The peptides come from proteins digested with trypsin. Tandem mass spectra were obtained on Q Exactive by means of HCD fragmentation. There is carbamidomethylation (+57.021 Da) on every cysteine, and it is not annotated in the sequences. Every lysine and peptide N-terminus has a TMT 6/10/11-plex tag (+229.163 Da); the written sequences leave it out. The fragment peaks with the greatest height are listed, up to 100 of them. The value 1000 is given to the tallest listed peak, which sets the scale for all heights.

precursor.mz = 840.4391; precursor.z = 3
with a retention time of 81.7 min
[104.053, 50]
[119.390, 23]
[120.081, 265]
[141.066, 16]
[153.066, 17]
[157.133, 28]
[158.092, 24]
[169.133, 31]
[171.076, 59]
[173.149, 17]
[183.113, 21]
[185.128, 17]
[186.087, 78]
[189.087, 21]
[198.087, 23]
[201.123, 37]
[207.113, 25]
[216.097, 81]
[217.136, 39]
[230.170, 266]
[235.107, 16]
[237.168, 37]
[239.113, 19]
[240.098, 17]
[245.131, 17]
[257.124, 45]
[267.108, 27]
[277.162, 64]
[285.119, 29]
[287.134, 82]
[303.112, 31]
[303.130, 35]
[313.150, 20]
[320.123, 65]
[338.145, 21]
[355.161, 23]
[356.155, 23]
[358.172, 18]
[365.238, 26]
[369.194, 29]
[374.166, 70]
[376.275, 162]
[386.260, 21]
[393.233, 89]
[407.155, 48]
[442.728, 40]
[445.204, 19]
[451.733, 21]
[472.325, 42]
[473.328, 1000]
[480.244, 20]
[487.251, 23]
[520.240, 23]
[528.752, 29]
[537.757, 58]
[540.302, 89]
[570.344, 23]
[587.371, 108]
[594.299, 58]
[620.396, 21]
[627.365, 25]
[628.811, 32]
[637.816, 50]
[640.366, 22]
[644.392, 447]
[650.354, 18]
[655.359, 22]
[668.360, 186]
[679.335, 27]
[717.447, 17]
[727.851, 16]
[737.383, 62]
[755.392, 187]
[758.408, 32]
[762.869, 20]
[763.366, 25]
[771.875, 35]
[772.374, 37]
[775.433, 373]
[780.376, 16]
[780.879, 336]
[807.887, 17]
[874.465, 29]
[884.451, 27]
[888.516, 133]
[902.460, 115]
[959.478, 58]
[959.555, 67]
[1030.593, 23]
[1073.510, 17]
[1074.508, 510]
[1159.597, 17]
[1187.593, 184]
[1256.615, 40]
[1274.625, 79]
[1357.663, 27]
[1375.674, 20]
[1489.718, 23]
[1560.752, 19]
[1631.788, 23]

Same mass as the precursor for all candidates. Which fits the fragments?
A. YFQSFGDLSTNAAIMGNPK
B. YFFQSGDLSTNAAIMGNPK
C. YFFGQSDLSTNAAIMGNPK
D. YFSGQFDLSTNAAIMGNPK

Candidate A: YFQSFGDLSTNAAIMGNPK.

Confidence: 0.99
Ion assignments:
376.275,y1
473.328,y2
237.168,y2^2
587.371,y3
644.392,y4
775.433,y5
888.516,y6
959.555,y7
1030.593,y8
393.233,b1
540.302,b2
668.360,b3
755.392,b4
902.460,b5
959.478,b6
1074.508,b7
1187.593,b8
1274.625,b9
1375.674,b10
1489.718,b11
1560.752,b12
1631.788,b13
570.344,y3-NH3
627.365,y4-NH3
758.408,y5-NH3
650.354,b3-H2O
737.383,b4-H2O
884.451,b5-H2O
1256.615,b9-H2O
1357.663,b10-H2O
365.238,a1
640.366,a3
874.465,a5
1159.597,a8
157.133,int. AI-CO
158.092,int. NA-CO
171.076,int. ST-H2O
183.113,int. LS-H2O
185.128,int. AI
186.087,int. NA
189.087,int. ST
198.087,int. QS-H2O
201.123,int. LS
207.113,int. SF-CO
216.097,int. QS
217.136,int. IM-CO
235.107,int. SF
245.131,int. IM
257.124,int. NAA
285.119,int. STN-H2O
287.134,int. TNA
303.112,int. MGN
303.130,int. STN
320.123,int. FGD
358.172,int. TNAA
374.166,int. STNA
407.155,int. SFGD
104.053,imm(M)
120.081,imm(F)
230.170,tag ion